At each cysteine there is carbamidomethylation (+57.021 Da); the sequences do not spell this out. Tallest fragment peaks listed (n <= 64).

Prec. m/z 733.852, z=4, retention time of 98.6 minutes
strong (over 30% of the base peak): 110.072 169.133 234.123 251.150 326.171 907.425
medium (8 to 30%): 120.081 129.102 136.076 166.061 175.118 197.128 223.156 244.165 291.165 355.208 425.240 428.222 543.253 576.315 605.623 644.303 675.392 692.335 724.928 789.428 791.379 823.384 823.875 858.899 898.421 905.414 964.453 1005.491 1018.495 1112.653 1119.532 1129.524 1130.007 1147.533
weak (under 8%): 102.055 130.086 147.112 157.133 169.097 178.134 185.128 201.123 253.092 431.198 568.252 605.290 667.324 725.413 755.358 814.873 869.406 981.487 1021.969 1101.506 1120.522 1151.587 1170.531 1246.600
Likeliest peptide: LHPVEVGGTDNPAFN(deam)HVELNFTDHSGK [95%]
Mods: deamidation on N15
Molecular formula: C129H190N36O43
Calculated monoisotopic mass: 2931.3787 Da
Share of listed intensity explained: 74%
Species: Mus musculus
Precursor neutral mass: 2931.379 Da
Order not fixed by the main ion series: L1-H2, P3-E5, F14-N15, S25-G26
Matched peaks: [(102.055, "imm. E"), (110.072, "imm. H"), (120.081, "imm. F"), (129.102, "y1-H2O"), (130.086, "y1-NH3"), (147.112, "y1"), (169.097, "int PA"), (169.133, "int PV-CO"), (197.128, "int PV"), (223.156, "a2"), (251.150, "b2"), (253.092, "int N(deam)H"), (291.165, "y3"), (326.171, "int PVE"), (425.240, "int PVEV"), (428.222, "y4"), (543.253, "y5"), (568.252, "int PAFN(deam)H"), (576.315, "b5"), (605.290, "y16^3"), (605.623, "y16^3 13C"), (644.303, "y6"), (667.324, "int PAFN(deam)HV"), (675.392, "b6"), (692.335, "y12^2"), (789.428, "b8"), (791.379, "y7"), (814.873, "y14-NH3^2"), (823.384, "y14^2"), (858.899, "y15^2"), (898.421, "y16-H2O^2"), (905.414, "y8"), (907.425, "y16^2"), (964.453, "y17^2"), (1005.491, "b10"), (1018.495, "y9"), (1021.969, "y18^2"), (1119.532, "b11"), (1120.522, "y21-H2O^2"), (1129.524, "y21^2"), (1147.533, "y10"), (1170.531, "y22-NH3^2"), (1246.600, "y11")]

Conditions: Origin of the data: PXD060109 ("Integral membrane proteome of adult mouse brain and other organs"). Sample origin: Mus musculus. Conditions of this sample: genotype: wild type; material: kidney; extract: integral membrane fraction (carbonate-extracted); time: adult. Enzyme used for proteolysis: trypsin.